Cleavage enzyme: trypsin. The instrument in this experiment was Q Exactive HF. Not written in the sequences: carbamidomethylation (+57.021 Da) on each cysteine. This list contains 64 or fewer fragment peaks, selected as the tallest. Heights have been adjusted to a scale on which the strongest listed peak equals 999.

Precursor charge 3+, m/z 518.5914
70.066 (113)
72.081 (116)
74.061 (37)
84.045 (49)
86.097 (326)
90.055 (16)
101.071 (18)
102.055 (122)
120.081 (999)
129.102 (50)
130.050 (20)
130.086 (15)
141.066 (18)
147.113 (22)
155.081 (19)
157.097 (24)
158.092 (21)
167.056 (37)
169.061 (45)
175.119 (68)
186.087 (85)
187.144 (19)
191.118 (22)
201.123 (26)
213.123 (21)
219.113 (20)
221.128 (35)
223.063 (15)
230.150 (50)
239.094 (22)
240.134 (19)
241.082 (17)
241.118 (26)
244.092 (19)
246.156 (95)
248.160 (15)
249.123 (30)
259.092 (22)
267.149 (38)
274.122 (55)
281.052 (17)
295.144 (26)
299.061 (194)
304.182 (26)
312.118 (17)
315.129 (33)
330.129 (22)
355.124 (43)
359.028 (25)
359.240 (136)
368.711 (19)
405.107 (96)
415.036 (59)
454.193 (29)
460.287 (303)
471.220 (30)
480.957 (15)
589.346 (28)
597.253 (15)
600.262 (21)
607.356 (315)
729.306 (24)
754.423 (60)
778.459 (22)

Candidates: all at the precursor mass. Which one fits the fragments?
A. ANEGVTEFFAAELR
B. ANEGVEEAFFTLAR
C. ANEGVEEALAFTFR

Option B. The matched b and y ions number 4 for A, 12 for B and 7 for C.

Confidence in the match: 99%
Peak assignments: immonium F (120.081), immonium L/I (86.097), y5 (607.356), y4 (460.287), y3 (359.240), immonium E (102.055), immonium V (72.081), y2 (246.156), b2 (186.087), y1 (175.119), y6 (754.423), int GV-CO (129.102), immonium E-H2O (84.045), b2-NH3 (169.061), b4-NH3 (355.124), int FF-CO (267.149), immonium T (74.061), int FT-CO (221.128), b3 (315.129), b5 (471.220), int FT (249.123), b5-NH3 (454.193), y5-H2O (589.346), y5^2 (304.182), int FF (295.144), int GV (157.097), b7 (729.306), int EE (259.092), int AF-CO (191.118), int EEA (330.129), a2 (158.092), b6 (600.262), int AF (219.113), y6-H2O^2 (368.711), int NE (244.092), int EEA-H2O (312.118), int EE-H2O (241.082)